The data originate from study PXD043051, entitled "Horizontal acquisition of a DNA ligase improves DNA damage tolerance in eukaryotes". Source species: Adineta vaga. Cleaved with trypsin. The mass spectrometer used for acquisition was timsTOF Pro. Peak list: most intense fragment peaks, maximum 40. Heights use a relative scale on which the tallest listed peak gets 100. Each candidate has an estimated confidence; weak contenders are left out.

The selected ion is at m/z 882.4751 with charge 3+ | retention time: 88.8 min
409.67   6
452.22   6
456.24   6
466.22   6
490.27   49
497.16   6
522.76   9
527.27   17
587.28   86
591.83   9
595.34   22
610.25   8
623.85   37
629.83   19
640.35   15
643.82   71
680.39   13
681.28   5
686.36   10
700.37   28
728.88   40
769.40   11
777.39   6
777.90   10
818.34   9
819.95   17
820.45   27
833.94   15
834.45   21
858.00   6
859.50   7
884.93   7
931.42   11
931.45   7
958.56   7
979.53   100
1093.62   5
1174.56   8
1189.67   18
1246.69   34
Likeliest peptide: DEDHIAHIIELLGPIPIEIAHSGR (prob. 50%); DEDHIAHIIELIGPIPIEIAHSGR (prob. 50%)
Precursor neutral mass: 2644.403 Da
Fragment ions, assuming the first: b7^2+ (409.67); y4 (456.24); b8^2+ (466.22); y9^2+ (490.27); b4 (497.16); b9^2+ (522.76); y5 (527.27); b10^2+ (587.28); y11^2+ (595.34); b5 (610.25); y12^2+ (623.85); y6 (640.35); b11^2+ (643.82); y13^2+ (680.39); b6 (681.28); b12^2+ (700.37); b13^2+ (728.88); y7 (769.40); b14^2+ (777.39); b14^2+ isotope (777.90); b7 (818.34); b15^2+ (833.94); b15^2+ isotope (834.45); y16^2+ (858.00); b8 (931.42); y9 (979.53); y11 (1189.67); y12 (1246.69)